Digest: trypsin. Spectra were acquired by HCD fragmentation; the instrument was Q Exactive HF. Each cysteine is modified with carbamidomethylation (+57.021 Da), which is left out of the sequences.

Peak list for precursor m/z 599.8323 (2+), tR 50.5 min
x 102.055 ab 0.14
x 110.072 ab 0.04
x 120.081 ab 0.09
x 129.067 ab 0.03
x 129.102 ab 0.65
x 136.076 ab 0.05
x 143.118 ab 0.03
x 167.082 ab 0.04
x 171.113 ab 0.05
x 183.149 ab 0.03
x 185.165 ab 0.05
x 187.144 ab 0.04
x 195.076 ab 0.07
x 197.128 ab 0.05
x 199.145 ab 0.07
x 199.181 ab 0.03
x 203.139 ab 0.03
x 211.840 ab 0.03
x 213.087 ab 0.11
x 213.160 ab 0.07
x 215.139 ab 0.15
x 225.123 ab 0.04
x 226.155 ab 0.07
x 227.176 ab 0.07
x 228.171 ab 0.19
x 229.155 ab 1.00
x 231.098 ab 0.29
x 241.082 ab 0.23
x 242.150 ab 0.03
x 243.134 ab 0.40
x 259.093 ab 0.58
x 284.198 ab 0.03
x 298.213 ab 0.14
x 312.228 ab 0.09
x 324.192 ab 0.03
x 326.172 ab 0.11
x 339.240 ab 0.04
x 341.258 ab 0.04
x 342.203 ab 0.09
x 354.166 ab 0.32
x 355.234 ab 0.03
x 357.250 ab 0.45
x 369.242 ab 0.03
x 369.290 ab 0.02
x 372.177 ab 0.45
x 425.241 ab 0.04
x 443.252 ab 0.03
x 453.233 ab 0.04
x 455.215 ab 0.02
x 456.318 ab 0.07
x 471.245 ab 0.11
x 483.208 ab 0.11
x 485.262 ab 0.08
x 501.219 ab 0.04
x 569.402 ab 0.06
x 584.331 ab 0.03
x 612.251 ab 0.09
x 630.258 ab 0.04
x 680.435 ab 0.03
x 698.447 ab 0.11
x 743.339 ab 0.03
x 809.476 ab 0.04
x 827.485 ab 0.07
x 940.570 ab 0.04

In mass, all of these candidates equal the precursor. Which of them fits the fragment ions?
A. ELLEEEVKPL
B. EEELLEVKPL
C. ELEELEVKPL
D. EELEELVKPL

Choose D, EELEELVKPL.

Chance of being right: 0.99
Fragment ions: 102.055: a1 | 185.165: int(LV-CO) | 213.160: int(LV) | 215.139: int(EL-CO) | 225.123: int(EL-H2O) | 226.155: int(KP) | 228.171: int(VK) | 229.155: y2 | 231.098: a2 | 241.082: b2-H2O | 243.134: int(EL) | 259.093: b2 | 324.192: int(ELV-H2O) | 339.240: y3-H2O | 342.203: int(ELV) | 354.166: b3-H2O | 357.250: y3 | 372.177: b3 | 456.318: y4 | 471.245: int(EELV) | 483.208: b4-H2O | 485.262: int(LEEL) | 501.219: b4 | 569.402: y5 | 612.251: b5-H2O | 630.258: b5 | 680.435: y6-H2O | 698.447: y6 | 743.339: b6 | 809.476: y7-H2O | 827.485: y7 | 940.570: y8